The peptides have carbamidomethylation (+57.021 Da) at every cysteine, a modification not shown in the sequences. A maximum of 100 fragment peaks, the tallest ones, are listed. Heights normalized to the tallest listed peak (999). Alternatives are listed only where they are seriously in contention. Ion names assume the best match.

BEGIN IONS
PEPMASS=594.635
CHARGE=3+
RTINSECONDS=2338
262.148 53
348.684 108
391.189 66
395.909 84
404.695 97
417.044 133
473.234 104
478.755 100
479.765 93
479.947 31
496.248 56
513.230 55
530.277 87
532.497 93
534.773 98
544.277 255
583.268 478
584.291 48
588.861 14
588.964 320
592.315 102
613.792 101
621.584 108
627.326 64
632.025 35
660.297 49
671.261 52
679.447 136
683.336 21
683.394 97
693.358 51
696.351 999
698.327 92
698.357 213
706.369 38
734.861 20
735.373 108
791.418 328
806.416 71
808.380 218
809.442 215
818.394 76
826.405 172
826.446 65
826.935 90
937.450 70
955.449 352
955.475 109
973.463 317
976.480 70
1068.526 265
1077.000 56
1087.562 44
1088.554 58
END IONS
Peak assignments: 696.35 y6, 583.27 y5, 955.45 b9-H2O, 791.42 y14^2, 588.96 p-NH3^3, 973.46 b9, 1068.53 b10-H2O, 808.38 b8-H2O, 809.44 y7, 826.41 b8, 348.68 y6^2, 478.76 y8^2, 534.77 b10-H2O^2, 404.70 b8-H2O^2, 826.94 y15^2, 818.39 b15^2, 496.25 y4, 693.36 b7-H2O, 734.86 y13^2
Best match: EAIKDPGDFLLSDFSK (confidence 0.99)
Modifications: none
Molecular formula: C81H124N18O27
Explained intensity: 60%
Backbone bonds with an ion: 9 of 15
Observed mass: 1780.883 Da
Stretches of unproven order: K4-D8, D13-S15

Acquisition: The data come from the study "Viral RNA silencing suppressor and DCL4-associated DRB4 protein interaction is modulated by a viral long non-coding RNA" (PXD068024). The material is from Nicotiana benthamiana. Experimental condition: material: leaf; treatment: TurboID-EYFP-p14 (bait); extract: streptavidin enrichment of biotinylated proteins; dose: 200 µM biotin; time: 40 h post-infiltration plus 6 h biotin; method: timsTOF Pro 2, DDA. Protein cleavage by trypsin.